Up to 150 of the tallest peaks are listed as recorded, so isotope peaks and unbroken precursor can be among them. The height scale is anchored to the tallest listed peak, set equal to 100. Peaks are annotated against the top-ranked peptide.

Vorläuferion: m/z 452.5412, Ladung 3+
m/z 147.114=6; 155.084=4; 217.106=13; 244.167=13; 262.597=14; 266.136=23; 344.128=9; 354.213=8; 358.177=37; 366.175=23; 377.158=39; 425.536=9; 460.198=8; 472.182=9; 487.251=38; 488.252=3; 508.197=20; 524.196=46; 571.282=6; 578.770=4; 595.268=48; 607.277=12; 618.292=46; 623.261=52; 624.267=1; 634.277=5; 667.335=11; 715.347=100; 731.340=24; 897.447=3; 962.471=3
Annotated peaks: 147.114: y1 +K | 244.167: y2 +P | 487.251: y4 +DQ | 618.292: y5 +M | 715.347: y6 +P | 358.177: y6^2 | 354.213: y3-H2O | 897.447: y8-CH4SO | 377.158: b4-H2O | 524.196: b5-H2O | 623.261: b6-H2O | 344.128: internal-PMD | 488.252: y4+i | 624.267: b6-H2O+i
Assignment: EAGHM[Oxidation]VPMDQPK
Confidence: fairly confident
Molecular formula: C56H90N16O19S2 | Calculated mass: 1354.6010 Da | Precursor mass error: +0.6 ppm | Share of listed intensity explained: 63% | From protein: Carboxypeptidase (LOC101499199, A0A1S2XC72) | Neutral mass: 1354.602 Da

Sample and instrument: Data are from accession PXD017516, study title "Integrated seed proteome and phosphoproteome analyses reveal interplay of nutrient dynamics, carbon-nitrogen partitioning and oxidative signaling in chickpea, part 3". The sample analysed here came from Cicer arietinum. Phosphoproteome study of chickpea seeds across three sequential developmental phases (nutrient synthesis, accumulation and utilization), spanning the photoheterotrophic developing seed to mature and germinating seeds. TiO2-enriched phosphopeptides from each phase were analysed in triplicate. Digested with trypsin. Acquisition instrument: TripleTOF 6600.